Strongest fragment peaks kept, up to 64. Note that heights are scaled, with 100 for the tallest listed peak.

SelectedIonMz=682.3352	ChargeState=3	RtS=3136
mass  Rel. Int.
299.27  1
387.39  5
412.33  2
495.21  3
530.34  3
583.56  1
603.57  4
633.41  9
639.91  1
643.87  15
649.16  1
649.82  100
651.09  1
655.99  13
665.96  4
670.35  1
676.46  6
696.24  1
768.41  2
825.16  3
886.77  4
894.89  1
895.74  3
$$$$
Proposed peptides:
#1 [TMT6plex]-S[Phospho]LGSGESESESRPGK[TMT6plex] [0.95]
Modifications: a TMT 6/10/11-plex tag on the N-terminus, phosphorylation on S1 and a TMT 6/10/11-plex tag on K15; Molecular formula: C75[13C]8H140N21[15N]2O34P; Calculated monoisotopic mass: 2043.9880 Da; Intensity explained: 69%; Backbone bonds with an ion: 6 of 14; Species: Mus musculus; Observed mass: 2043.984 Da; Order not fixed by the main ion series: G3-E6, S7-E8, S9-E10, S11-R12, P13-K15
Peak identities: 387.39 -> y5²⁺ | 412.33 -> b2-H3PO4 | 495.21 -> y7²⁺ | 530.34 -> y3 | 603.57 -> y9²⁺ | 649.82 -> prec-H3PO4³⁺ | 676.46 -> prec-H2O³⁺ | 768.41 -> y13²⁺ | 825.16 -> y14²⁺

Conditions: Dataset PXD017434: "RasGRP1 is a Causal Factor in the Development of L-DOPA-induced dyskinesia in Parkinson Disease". The sample originates from Mus musculus. The sample: material: striatum; treatment: L-DOPA; extract: phosphopeptide enrichment (Fe-NTA). Enzyme: trypsin. Instrument: Orbitrap Fusion (fragmentation by CID). Fragment tolerance: 0.5 m/z.